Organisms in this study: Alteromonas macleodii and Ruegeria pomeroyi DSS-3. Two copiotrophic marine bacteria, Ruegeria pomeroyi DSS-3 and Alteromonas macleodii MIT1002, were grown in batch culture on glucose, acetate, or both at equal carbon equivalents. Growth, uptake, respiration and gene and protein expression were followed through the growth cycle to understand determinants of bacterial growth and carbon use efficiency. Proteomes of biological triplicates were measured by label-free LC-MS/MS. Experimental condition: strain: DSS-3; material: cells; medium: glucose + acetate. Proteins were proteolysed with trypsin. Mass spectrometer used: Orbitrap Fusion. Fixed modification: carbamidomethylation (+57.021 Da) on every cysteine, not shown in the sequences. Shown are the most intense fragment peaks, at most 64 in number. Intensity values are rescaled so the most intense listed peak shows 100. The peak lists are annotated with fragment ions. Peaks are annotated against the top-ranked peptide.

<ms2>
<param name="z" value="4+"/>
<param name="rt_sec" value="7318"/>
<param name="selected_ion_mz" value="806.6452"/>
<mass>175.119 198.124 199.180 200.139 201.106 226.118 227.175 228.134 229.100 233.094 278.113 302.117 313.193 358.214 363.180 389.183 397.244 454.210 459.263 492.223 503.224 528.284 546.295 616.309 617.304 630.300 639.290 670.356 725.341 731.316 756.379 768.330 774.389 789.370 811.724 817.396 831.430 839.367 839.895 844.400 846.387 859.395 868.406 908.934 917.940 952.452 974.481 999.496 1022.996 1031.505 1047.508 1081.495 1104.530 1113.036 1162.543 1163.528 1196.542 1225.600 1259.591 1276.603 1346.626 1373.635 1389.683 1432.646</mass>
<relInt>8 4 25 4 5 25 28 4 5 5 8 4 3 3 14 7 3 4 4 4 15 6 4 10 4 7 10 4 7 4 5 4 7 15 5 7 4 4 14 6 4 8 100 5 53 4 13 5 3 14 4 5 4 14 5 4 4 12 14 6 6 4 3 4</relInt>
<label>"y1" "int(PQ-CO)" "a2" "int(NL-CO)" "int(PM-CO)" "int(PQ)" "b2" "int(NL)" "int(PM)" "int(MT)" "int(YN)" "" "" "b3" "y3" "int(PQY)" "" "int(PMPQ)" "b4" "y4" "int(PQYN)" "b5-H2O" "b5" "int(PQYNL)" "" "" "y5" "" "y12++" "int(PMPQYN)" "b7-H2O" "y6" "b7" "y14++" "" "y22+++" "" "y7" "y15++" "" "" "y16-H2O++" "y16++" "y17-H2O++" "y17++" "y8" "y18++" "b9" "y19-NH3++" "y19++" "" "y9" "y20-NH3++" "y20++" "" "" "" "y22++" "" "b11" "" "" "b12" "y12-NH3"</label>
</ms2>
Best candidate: LLMTSPMPQYNLVGTGAPRDELAEFEGMR
ID confidence: firm, 99%
Elemental formula: C140H223N37O44S3; Calculated mass: 3222.5512 Da; Precursor error: +0.2 ppm; Explained intensity: 86%; Neutral mass: 3222.552 Da; Residues whose order the peaks leave open: P6-M7, P8-Q9, G16-A17, P18-D20, G27-M28